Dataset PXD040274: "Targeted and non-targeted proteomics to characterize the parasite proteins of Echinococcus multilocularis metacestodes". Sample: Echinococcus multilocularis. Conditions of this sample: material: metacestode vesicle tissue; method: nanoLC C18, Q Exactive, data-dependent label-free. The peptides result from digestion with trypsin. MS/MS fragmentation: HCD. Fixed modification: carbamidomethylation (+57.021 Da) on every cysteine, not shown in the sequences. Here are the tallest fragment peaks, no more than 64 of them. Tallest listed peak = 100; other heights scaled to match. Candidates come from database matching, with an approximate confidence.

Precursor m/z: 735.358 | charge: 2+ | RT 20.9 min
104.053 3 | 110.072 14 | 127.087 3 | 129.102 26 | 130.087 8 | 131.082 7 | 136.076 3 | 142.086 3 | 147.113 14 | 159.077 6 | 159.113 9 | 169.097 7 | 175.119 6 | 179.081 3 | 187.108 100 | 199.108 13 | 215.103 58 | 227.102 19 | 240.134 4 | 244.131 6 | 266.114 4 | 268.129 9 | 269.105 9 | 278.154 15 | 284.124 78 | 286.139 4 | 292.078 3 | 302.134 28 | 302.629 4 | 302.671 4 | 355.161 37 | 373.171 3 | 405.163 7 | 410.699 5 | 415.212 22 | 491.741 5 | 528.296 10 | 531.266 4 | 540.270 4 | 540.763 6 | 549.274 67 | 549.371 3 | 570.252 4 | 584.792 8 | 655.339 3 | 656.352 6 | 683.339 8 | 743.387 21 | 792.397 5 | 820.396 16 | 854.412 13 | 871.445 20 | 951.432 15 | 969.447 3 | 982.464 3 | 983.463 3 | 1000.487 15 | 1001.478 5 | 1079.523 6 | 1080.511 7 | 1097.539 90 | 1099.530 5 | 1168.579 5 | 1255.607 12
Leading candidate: DVSAPEQSQLHMK
Match confidence: 99%
PTMs: none; Formula: C61H100N18O22S; Calculated monoisotopic mass: 1468.6980 Da; Bonds covered: 11 of 12; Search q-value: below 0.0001; From protein: Cat eye syndrome critical region protein 5 (EmuJ_000771600, A0A068YD55); Protein positions: 343-355; Taxon: Echinococcus multilocularis; Observed mass: 1468.701 Da
Ions assigned:
M immonium: 104.05
H immonium: 110.07
y_1-H2O: 129.10
y_1-NH3: 130.09
internal SA-CO: 131.08
y_1: 147.11
internal SA: 159.08
internal AP: 169.10
a_2: 187.11
internal PE-CO: 199.11
b_2: 215.10
internal PE: 227.10
internal HM: 269.11
y_2: 278.15
b_3-H2O: 284.12
b_3: 302.13
b_4-H2O: 355.16
b_4: 373.17
y_3: 415.21
y_8-H2O 2+: 491.74
y_4: 528.30
y_9-H2O 2+: 540.27
y_9-NH3 2+: 540.76
y_9 2+: 549.27
internal PEQSQ: 570.25
y_10 2+: 584.79
y_5: 656.35
internal PEQSQL: 683.34
y_6: 743.39
y_7-NH3: 854.41
y_7: 871.45
y_8-NH3: 983.46
y_8: 1000.49
y_9-H2O: 1079.52
y_9-NH3: 1080.51
y_9: 1097.54
y_10: 1168.58
y_11: 1255.61